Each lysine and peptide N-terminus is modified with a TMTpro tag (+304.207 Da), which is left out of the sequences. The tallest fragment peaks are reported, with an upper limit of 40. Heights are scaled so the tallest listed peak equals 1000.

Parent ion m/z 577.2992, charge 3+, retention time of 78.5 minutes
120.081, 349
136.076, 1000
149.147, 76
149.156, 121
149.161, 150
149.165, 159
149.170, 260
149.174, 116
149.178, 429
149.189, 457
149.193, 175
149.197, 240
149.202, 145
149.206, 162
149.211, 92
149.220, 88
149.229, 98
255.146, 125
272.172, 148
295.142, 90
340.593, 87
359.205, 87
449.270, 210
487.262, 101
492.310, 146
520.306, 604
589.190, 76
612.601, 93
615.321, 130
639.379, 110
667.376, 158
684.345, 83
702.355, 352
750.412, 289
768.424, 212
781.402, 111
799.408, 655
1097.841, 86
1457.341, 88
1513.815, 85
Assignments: y2 272.17 | y3 359.21 | y4 487.26 | y5 615.32 | y6 702.36 | y7 799.41 | b2 449.27 | b3 520.31 | b4 667.38 | b5 768.42 | y2-NH3 255.15 | y6-H2O 684.35 | y7-H2O 781.40 | b5-H2O 750.41 | a3 492.31 | a4 639.38 | imm(F) 120.08 | imm(Y) 136.08
Interpretation: GSAFTYPSQQSPR 99%
PTMs: only the fixed ones
Theoretical neutral mass: 1728.8756 Da
Precursor error: +0.1 ppm
Cleavages seen: 10 of 12
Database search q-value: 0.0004
Order taken from the database: G1-S2, P12-R13

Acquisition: The sample was obtained from Mus musculus. Digestion enzyme: trypsin. MS instrument: Orbitrap Fusion.